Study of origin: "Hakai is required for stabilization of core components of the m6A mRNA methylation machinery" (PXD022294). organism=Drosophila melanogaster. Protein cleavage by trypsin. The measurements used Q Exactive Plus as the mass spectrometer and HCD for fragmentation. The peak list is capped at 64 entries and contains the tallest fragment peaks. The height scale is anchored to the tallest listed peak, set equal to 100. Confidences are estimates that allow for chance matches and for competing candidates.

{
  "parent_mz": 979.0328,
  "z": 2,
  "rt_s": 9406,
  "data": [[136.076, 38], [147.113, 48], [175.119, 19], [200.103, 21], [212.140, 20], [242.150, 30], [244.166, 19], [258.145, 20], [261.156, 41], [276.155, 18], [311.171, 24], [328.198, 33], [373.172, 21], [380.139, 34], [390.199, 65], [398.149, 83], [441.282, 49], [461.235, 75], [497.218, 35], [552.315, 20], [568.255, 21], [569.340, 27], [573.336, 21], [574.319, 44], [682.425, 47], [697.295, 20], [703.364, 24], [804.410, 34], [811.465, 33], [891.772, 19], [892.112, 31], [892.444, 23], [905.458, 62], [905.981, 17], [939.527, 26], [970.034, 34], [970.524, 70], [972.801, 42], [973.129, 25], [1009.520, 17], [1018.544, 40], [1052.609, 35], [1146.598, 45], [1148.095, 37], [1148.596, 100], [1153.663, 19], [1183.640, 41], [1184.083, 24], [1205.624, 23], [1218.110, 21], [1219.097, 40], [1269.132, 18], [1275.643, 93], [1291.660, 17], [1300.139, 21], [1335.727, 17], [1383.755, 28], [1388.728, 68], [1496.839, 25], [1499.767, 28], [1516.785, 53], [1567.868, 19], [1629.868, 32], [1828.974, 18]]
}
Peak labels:
y1 +K 147.113
y2 +E 276.155
y3 +N 390.199
y4 +A 461.235
y5 +L 574.319
y6 +E 703.364
y7 +T 804.410
y8 +T 905.458
y9 +L 1018.544
y10 +Q 1146.598
y11 +E 1275.643
y12 +I 1388.728
y13 +Q 1516.785
y14 +L 1629.868
y16 +AQ 1828.974
b3 +KAQ 328.198
b4 +L 441.282
b5 +Q 569.340
b6 +I 682.425
b7 +E 811.465
b8 +Q 939.527
b9 +L 1052.609
b10 +T 1153.663
b12 +TE 1383.755
b13 +L 1496.839
b14 +A 1567.868
b16++ +NE 905.981
y2-H2O 258.145
y3-NH3 373.172
y13-NH3 1499.767
b3-NH3 311.171
b5-NH3 552.315
prec-H2O++ 970.034
prec-NH3++ 970.524
internal-AQ 200.103
internal-QL 242.150
Plausible peptides:
  KAQLQIEQLTTELANEK | 0.99
Modifications: none | Chemical formula: C84H145N23O30 | Calculated mass: 1956.0528 Da | Share of listed intensity explained: 61% | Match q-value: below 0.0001 | Order not shown by the fragments: A2-Q3